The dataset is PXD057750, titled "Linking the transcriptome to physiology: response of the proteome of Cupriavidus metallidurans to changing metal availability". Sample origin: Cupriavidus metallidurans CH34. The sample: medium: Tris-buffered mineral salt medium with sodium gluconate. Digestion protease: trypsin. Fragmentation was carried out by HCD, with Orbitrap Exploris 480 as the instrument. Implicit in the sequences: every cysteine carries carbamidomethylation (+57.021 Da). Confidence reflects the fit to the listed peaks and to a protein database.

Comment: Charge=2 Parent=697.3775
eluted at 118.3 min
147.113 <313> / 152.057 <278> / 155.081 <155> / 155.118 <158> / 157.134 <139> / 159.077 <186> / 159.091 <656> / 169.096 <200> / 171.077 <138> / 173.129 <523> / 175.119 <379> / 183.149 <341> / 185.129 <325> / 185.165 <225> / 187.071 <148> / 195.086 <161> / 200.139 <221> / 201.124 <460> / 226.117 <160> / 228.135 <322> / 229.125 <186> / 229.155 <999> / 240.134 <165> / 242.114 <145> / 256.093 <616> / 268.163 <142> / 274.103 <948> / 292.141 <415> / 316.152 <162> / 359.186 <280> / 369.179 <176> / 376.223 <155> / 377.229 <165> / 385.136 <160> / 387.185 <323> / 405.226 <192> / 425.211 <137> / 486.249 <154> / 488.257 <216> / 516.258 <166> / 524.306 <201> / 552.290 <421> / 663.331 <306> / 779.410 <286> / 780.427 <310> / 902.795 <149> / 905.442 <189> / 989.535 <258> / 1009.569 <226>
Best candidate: ASDLVQPGHIFPL
Confidence: 99%
PTMs: none; Molecular formula: C65H100N16O18; Calculated mass: 1392.7402 Da; Precursor error: +0.2 ppm; Explained intensity: 38%; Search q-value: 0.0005; Neutral mass: 1392.740 Da
Assignments:
b2: 159.08
y2: 229.16
b3-H2O: 256.09
b3: 274.10
int PGH: 292.14
int SDL: 316.15
b4-H2O: 369.18
y3: 376.22
b4: 387.19
int PGHI: 405.23
b5: 486.25
int PGHIF: 552.29
y7: 780.43
b9: 905.44